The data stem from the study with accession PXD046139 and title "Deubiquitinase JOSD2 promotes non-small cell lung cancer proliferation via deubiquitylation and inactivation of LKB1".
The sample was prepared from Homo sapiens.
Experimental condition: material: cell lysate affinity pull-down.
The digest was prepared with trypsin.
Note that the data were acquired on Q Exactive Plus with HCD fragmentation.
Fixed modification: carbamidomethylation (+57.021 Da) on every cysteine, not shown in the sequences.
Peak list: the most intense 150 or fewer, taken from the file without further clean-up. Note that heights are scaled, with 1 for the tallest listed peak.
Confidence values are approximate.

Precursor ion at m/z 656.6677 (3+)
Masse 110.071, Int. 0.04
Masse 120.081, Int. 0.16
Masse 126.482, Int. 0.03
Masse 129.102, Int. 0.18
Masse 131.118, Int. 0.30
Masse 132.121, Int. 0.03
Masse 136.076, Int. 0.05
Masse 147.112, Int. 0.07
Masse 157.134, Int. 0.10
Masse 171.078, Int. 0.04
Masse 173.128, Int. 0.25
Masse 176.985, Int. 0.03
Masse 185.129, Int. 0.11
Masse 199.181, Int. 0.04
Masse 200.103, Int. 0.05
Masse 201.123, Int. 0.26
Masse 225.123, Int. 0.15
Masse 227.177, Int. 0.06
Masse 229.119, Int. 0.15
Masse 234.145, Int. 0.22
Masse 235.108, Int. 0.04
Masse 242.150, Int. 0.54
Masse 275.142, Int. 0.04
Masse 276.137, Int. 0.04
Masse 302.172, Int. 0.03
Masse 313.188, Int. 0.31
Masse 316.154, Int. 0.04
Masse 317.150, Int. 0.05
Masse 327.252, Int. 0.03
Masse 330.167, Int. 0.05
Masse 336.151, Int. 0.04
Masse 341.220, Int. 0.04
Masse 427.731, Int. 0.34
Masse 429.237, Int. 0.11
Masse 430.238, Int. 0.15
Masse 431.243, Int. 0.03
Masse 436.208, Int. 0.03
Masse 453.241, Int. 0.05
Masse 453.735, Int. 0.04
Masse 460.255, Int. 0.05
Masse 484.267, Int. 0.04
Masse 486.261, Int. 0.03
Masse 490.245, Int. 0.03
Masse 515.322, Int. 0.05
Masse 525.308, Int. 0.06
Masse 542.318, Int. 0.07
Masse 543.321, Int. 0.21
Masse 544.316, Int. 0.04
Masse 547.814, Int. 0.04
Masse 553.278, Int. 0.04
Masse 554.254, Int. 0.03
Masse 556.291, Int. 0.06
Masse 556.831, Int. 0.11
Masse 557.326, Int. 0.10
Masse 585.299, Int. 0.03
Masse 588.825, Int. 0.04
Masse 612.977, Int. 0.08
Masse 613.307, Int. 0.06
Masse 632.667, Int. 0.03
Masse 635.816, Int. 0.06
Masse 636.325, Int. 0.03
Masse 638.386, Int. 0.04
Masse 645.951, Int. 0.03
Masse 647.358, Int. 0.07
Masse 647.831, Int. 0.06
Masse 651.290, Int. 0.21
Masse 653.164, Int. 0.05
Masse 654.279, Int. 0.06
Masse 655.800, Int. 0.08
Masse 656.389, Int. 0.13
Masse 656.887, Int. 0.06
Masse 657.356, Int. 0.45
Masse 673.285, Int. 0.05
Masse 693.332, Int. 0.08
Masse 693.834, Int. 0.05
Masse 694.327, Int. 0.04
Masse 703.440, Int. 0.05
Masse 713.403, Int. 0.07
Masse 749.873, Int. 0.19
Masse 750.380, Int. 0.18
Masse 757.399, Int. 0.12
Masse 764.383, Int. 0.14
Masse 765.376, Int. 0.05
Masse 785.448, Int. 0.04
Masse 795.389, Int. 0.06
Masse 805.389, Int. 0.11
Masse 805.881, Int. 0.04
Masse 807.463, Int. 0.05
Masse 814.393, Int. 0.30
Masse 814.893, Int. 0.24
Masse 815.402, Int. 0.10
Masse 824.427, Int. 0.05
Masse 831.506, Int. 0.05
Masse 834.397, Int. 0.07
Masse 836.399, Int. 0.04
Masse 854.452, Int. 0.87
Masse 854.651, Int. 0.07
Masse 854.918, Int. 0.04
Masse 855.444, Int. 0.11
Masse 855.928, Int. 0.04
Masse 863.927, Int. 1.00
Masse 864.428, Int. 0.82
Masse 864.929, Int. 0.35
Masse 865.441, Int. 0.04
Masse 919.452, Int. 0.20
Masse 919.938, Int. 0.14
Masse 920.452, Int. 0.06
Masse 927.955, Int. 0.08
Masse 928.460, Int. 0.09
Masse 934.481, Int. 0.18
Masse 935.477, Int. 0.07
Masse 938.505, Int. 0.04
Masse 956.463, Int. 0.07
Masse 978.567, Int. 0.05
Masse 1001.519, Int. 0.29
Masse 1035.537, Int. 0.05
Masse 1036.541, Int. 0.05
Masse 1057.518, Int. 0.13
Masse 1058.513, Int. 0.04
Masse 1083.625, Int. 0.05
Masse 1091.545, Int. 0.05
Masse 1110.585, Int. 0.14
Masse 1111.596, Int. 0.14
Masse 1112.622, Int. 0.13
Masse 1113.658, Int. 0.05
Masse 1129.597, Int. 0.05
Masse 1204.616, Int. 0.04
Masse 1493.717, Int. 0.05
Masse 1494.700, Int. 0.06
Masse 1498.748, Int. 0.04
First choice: LQVELDNVTGLLSQSDSK + a sodium ion in place of a proton (+21.982 Da) (site open)
Confidence: high, 90%
Not ruled out: -
Labelled peaks: 129.10 [y1-H2O], 147.11 [y1], 225.12 [b2-NH3], 234.15 [y2], 242.15 [b2], 317.15 [y6-H2O²⁺], 341.22 [b3], 430.24 [y8-H2O²⁺], 436.21 [y4], 453.24 [b4-NH3], 651.29 [y6], 693.33 [y13²⁺], 693.83 [y13²⁺+i], 749.87 [y14²⁺], 750.38 [y14²⁺+i], 764.38 [y7], 805.39 [y15-H2O²⁺], 814.39 [y15²⁺], 814.89 [y15²⁺+i], 834.40 [b7], 854.92 [y16-H2O²⁺], 863.93 [y16²⁺], 864.43 [y16²⁺+i], 864.93 [y16²⁺+2i], 919.45 [y17-NH3²⁺], 927.96 [y17²⁺], 928.46 [y17²⁺+i], 934.48 [y9], 935.48 [y9+i], 1035.54 [y10], 1036.54 [y10+i], 1091.55 [b10], 1204.62 [b11], 1498.75 [y14]